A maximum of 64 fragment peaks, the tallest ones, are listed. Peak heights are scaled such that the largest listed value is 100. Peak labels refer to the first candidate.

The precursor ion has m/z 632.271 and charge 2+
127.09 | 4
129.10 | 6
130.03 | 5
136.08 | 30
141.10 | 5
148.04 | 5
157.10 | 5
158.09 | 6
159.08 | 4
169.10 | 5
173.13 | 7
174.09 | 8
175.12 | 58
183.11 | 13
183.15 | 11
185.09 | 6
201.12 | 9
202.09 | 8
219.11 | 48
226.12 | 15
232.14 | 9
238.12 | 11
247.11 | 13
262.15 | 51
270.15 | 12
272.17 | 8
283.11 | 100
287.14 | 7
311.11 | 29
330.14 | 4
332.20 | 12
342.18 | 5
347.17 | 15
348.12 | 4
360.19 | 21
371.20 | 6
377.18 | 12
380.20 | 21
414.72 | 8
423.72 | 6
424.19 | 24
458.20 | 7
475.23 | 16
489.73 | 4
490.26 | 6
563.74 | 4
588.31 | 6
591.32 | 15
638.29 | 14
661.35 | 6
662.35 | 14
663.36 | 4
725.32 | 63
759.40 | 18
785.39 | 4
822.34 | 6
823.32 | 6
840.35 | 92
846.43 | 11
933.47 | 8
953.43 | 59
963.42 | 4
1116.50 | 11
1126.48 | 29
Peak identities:
- 175.12: y1 +R
- 347.17: y3 +GD
- 475.23: y4 +Q
- 638.29: y5 +Y
- 725.32: y6 +S
- 840.35: y7 +D
- 953.43: y8 +I
- 1116.50: y9 +Y
- 311.11: b2 +M[+15.9949]Y
- 424.19: b3 +I
- 158.09: y1-NH3
- 330.14: y3-NH3
- 458.20: y4-NH3
- 822.34: y7-H2O
- 823.32: y7-NH3
- 247.11: b2-CH4SO
- 360.19: b3-CH4SO
- 283.11: a2
- 136.08: Y immonium
Ranking: {"M[+15.9949]YIDSYQGDR": 0.99}
Modifications: oxidation on M1
Calculated monoisotopic mass: 1262.5238 Da
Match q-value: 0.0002
From protein: phosphoglucomutase (alpha-D-glucose-1,6-bisphosphate-dependent) (PTSG_01381, F2U065)
Position in protein: 493-502
Organism: Salpingoeca rosetta
Measured neutral mass: 1262.527 Da
Order not shown by the fragments: G8-D9

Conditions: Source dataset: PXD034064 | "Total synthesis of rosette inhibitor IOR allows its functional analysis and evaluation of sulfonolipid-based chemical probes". Proteins were subjected to digestion with trypsin.